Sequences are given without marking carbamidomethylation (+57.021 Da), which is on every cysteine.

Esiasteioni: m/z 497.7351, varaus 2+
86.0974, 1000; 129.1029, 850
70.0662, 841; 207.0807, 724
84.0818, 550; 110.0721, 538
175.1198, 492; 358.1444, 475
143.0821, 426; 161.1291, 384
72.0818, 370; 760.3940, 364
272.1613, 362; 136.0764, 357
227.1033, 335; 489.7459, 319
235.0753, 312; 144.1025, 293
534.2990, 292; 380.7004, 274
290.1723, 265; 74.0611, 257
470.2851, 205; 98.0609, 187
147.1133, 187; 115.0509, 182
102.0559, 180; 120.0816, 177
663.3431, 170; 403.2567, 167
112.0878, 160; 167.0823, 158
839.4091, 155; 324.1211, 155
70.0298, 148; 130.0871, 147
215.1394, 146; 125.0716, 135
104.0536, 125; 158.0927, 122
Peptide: M(+15.99)SPEMIE(+14.02)K (good, 90%)
Elemental formula: C41H71N9O15S2 | Monoisotopic mass: 993.4511 Da | Mass error: +4.6 ppm | Share of listed intensity explained: 59% | Bond coverage: 6 of 7 | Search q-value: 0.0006 | Measured neutral mass: 993.456 Da
Assignments: {"70.0662": "P immonium", "84.0818": "K-NH3 immonium", "86.0974": "L/I immonium", "102.0559": "E immonium", "104.0536": "M immonium", "129.1029": "y1-H2O", "130.0871": "y1-NH3", "147.1133": "y1", "207.0807": "a2", "227.1033": "internal-PE", "235.0753": "b2", "272.1613": "y2-H2O", "290.1723": "y2", "358.1444": "internal-PEM", "380.7004": "y6^2", "403.2567": "y3", "534.2990": "y4", "663.3431": "y5", "760.3940": "y6"}

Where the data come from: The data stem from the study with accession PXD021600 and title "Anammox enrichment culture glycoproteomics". The study covers Candidatus Kuenenia stuttgartensis and Candidatus Brocadia sapporoensis. Conditions of this sample: material: enrichment culture biomass. The peptides result from digestion with trypsin. Fragmentation was carried out by HCD, with Q Exactive as the instrument.